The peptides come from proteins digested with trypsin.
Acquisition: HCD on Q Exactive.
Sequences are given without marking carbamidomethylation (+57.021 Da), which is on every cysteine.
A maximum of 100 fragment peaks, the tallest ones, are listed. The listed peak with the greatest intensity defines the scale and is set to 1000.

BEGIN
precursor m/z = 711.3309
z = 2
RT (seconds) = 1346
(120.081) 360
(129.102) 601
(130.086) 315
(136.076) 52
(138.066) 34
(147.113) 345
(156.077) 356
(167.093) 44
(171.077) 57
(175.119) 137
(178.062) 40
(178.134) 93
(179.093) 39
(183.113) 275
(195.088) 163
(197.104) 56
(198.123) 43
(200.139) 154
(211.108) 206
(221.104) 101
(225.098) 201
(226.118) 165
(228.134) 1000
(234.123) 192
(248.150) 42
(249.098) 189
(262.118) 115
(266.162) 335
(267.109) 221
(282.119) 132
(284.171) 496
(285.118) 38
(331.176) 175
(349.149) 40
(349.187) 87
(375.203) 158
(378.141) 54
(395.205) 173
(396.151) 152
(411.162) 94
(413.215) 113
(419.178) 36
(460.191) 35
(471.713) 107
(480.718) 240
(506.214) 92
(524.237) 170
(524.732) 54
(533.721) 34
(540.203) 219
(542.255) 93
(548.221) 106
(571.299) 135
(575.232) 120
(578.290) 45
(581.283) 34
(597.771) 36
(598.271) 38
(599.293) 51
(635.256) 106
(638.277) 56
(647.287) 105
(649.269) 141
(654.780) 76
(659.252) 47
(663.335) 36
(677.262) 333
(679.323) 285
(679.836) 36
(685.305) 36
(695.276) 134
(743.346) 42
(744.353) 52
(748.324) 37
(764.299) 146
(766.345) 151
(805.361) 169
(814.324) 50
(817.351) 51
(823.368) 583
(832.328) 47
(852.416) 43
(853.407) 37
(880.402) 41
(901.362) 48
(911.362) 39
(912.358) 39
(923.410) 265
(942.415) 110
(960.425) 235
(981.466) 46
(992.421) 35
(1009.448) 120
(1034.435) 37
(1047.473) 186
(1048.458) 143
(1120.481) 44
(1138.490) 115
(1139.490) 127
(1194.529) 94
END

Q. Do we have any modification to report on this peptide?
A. None to report.

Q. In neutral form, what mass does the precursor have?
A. Result 1420.647 Da; calc: (m/z − 1.00728) × 2.

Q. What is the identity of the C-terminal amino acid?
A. K, lysine.

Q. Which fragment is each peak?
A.
147.11 y1
284.17 y2
413.22 y3
542.26 y4
766.35 y6
823.37 y7
960.43 y8
480.72 y8++
524.24 y9++
1194.53 y10
597.77 y10++
228.13 b2
375.20 b3
599.29 b5
743.35 b7
880.40 b8
1009.45 b9
1138.49 b10
638.28 b11++
129.10 y1-H2O
130.09 y1-NH3
266.16 y2-H2O
395.21 y3-H2O
805.36 y7-H2O
942.42 y8-H2O
471.71 y8-H2O++
211.11 b2-NH3
581.28 b5-H2O
992.42 b9-NH3
1120.48 b10-H2O
200.14 a2
571.30 a5
852.42 a8
167.09 internal HG-CO
195.09 internal HG
197.10 internal SH-CO
225.10 internal SH
234.12 internal NF-CO
249.10 internal HE-H2O
262.12 internal NF
267.11 internal HE
282.12 internal SHG
349.15 internal NFS
378.14 internal HEE-H2O
396.15 internal HEE
411.16 internal GSHE
419.18 internal HGSH
120.08 Imm-F
598.27 y10++ isotope
1139.49 b10 isotope

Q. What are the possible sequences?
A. LNFSHGSHEEHK
Confidence in the match: 0.99

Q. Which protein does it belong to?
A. Pyruvate kinase (pyk, Q73JX8), residues 33 to 44.

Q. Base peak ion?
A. Ion b2 is the peak at m/z 228.134: the first 2 residues (LN), charge 1+.

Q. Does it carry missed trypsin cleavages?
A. Zero missed sites.